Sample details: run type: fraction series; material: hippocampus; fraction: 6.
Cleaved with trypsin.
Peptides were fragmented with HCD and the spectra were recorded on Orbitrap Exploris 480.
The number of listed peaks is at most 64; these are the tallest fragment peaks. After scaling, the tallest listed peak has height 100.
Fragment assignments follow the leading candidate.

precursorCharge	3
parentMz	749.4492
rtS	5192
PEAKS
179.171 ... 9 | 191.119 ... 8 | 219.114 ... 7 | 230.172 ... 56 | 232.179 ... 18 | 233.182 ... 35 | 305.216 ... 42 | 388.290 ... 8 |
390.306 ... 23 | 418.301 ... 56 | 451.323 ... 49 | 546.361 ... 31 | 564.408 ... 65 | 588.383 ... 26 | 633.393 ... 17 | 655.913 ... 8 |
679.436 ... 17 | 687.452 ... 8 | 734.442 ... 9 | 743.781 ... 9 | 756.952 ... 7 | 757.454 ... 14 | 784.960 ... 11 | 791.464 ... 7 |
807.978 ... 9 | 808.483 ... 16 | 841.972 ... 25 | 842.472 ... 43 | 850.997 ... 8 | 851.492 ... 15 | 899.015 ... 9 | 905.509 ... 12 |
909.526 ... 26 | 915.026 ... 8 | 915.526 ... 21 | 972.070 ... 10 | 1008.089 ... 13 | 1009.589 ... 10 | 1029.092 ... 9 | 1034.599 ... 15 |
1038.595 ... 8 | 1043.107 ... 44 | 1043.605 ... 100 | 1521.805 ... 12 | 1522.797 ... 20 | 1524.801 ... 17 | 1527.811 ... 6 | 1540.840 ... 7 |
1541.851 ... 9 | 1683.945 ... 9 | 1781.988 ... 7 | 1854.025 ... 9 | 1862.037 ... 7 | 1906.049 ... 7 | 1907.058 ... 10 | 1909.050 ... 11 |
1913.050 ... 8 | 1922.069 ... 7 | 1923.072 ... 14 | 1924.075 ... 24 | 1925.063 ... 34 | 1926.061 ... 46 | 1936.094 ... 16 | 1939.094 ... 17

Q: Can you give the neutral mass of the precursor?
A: Evaluating 3 × (m/z − 1.00728) gives 2245.326 Da.

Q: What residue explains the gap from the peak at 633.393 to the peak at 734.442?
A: For a gap of 101.049, the match is threonine (T), with residue mass 101.048.

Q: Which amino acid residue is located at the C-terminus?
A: Lysine, written K.

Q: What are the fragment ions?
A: 451.323 is y_1 +K(+304.21), 564.408 is y_2 +L, 679.436 is y_3 +D, 808.483 is y_4 +E, 909.526 is y_5 +T, 756.952 is y_8^2+ +GNK(+304.21), 850.997 is y_10^2+ +ST, 915.026 is y_11^2+ +Q, 418.301 is b_1 +(+304.21)-L, 546.361 is b_2 +Q, 633.393 is b_3 +S, 734.442 is b_4 +T, 791.464 is b_5 +G, 905.509 is b_6 +N, 841.972 is b_10^2+, 1683.945 is y_10-17, 390.306 is a_1, 743.781 is parent-17^3+, 305.216 is whole tag, 842.472 is b_10^2+ 13C, 851.492 is y_10^2+ 13C

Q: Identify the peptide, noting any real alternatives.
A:
1) (+304.21)-LQSTGNK(+304.21)TEDLK(+304.21) [99%]

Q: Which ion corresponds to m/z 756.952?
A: m/z 756.952 corresponds to y_8^2+, i.e. the last 8 residues (GNKTEDLK), charge 2+.

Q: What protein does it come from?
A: Zinc finger RNA-binding protein (Zfr, O88532), residues 510 to 521.

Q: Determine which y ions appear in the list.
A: y1, y2, y3, y4, y5, y8, y10 and y11.